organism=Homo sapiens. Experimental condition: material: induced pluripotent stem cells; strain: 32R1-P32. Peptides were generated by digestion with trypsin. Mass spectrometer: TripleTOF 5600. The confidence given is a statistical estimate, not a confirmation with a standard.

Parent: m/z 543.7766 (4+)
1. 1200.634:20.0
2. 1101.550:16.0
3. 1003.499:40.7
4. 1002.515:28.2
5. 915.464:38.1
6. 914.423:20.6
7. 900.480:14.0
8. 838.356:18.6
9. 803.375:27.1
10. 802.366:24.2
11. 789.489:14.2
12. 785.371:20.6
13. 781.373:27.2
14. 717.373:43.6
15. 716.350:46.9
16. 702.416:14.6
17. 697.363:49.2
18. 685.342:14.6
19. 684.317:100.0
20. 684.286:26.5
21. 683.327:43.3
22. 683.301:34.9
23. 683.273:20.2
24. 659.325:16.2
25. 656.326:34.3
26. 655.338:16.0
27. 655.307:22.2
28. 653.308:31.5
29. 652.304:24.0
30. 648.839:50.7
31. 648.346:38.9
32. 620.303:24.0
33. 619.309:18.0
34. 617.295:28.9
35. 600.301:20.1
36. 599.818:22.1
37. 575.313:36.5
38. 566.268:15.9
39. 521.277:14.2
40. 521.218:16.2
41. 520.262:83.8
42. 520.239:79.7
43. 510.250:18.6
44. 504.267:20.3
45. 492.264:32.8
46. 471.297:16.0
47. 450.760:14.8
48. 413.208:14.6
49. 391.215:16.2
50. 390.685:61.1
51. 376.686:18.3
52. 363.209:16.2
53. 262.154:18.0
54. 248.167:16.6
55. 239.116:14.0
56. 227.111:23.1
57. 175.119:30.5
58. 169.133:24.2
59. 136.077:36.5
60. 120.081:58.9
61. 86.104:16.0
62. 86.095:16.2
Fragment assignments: 175.119 -> y1, 802.366 -> y8, 915.464 -> y9, 1002.515 -> y10, 1101.550 -> y11, 599.818 -> y12^2, 648.346 -> y13^2, 391.215 -> b3, 520.262 -> b4, 683.327 -> b5, 390.685 -> b6^2, 785.371 -> y8-17, 227.111 -> b2-17, 620.303 -> b11-18^2, 363.209 -> a3, 86.095 -> immonium L/I, 120.081 -> immonium F, 136.077 -> immonium Y
Candidate: SRFEYPPPPVSLGSSSHTAR, probability 0.99
Modified residues: none | Molecular formula: C96H146N28O30 | Precursor error: +0.6 ppm | Backbone bonds with an ion: 11 of 19 | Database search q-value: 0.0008 | Organism: Homo sapiens | Order not fixed by the main ion series: S1-F3, G13-A19